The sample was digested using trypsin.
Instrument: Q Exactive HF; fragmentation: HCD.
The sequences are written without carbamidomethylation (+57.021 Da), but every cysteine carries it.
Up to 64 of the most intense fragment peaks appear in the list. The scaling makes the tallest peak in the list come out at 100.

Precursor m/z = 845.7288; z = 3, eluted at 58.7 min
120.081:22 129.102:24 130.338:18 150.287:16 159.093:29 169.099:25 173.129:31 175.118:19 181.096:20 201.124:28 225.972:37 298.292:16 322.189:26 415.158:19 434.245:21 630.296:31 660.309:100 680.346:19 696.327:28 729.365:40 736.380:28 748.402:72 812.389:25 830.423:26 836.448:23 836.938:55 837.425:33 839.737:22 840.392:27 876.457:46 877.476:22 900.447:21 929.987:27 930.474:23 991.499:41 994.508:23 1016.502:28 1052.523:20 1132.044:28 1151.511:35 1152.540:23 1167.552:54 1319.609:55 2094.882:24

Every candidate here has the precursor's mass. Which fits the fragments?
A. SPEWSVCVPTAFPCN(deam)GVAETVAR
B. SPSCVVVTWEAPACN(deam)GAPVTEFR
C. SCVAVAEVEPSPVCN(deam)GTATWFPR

B, which is SPSCVVVTWEAPACN(deam)GAPVTEFR.

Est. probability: 99%
Peak assignments: 175.12: y1, 322.19: y2, 748.40: y6, 876.46: y8, 991.50: y9, 1151.51: y10, 1319.61: y12, 660.31: y12^2+, 1052.52: y19^2+, 630.30: b6, 729.37: b7, 830.42: b8, 1016.50: b9, 1167.55: y21-17^2+, 812.39: b8-18, 839.74: precursor-18^3+, 169.10: int. AP, 173.13: int. VT-28, 201.12: int. VT, 120.08: Imm-F, 159.09: Imm-W